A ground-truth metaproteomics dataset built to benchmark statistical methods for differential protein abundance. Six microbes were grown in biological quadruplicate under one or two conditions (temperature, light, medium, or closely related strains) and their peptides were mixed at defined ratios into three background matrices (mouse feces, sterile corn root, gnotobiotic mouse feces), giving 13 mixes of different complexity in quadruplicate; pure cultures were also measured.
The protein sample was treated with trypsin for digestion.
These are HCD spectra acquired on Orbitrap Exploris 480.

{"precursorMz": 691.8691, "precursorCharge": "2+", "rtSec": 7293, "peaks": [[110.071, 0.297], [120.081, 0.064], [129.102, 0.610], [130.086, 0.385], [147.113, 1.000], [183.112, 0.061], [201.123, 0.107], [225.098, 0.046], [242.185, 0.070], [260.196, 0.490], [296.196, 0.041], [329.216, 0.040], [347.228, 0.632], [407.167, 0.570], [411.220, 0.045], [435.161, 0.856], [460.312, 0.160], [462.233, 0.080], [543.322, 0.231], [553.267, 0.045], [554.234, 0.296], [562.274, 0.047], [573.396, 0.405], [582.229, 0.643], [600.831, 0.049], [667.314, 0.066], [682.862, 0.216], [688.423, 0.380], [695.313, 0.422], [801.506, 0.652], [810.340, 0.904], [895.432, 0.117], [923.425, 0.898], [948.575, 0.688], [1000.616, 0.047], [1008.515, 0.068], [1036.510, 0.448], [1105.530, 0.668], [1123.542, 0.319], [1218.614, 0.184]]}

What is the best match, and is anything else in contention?
[Gln->pyro-Glu]-QADHFIDLLSLK (0.99)

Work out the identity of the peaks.
147.113 y1, 810.340 b7, 923.425 b8, 435.161 b4, 948.575 y8, 1105.530 b10-18, 801.506 y7, 582.229 b5, 347.228 y3, 129.102 y1-18, 407.167 a4, 260.196 y2, 1036.510 b9, 695.313 b6, 573.396 y5, 130.086 y1-17, 688.423 y6, 1123.542 b10, 110.071 imm H, 554.234 a5, 543.322 y9^2, 682.862 precursor-18^2, 1218.614 b11-18, 460.312 y4, 895.432 a8, 201.123 internal-LS, 242.185 y2-18, 1008.515 a9, 667.314 a6, 120.081 imm F, 183.112 internal-LS-18, 600.831 y10^2, 562.274 b10^2, 553.267 b10-18^2, 329.216 y3-18